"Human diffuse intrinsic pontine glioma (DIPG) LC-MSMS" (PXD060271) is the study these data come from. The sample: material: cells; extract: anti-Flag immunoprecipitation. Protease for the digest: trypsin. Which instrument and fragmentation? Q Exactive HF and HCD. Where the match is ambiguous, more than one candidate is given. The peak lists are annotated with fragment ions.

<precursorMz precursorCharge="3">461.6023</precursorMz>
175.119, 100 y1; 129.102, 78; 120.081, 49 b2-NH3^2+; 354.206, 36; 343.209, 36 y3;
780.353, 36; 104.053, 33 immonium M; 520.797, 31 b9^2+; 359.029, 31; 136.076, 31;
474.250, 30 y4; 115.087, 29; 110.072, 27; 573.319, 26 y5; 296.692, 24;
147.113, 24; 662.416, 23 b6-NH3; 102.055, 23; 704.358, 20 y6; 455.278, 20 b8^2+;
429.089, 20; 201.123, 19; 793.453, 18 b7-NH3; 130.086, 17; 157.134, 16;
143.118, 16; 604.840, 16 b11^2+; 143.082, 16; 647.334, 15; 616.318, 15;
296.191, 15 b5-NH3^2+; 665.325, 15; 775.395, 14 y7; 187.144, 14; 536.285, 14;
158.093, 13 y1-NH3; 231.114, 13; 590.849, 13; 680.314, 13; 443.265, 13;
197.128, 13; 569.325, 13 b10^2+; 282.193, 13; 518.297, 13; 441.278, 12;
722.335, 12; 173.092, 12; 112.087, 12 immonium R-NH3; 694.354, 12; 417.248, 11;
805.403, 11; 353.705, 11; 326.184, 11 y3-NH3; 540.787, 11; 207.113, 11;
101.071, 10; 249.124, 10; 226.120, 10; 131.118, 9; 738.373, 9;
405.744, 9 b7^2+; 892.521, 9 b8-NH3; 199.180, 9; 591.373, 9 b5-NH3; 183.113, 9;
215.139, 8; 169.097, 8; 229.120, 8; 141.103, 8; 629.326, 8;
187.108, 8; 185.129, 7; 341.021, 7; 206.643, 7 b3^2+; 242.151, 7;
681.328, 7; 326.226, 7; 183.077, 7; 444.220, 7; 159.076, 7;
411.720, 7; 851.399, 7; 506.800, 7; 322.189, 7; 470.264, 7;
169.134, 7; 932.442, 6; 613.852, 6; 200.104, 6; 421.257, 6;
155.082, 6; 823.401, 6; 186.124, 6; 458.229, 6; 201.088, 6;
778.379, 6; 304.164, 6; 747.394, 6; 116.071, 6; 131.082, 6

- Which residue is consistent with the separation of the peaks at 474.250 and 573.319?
  The residue mass of valine (V) is 99.068, which matches the gap of 99.069.

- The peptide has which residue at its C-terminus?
  That is arginine (R).

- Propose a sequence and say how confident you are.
  VRRPVAMVMPAR
Certainty: 99%

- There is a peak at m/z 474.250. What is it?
  It is y4 at m/z 474.250: the last 4 residues (MPAR), charge 1+.

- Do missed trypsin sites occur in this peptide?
  1 left uncut: after R2.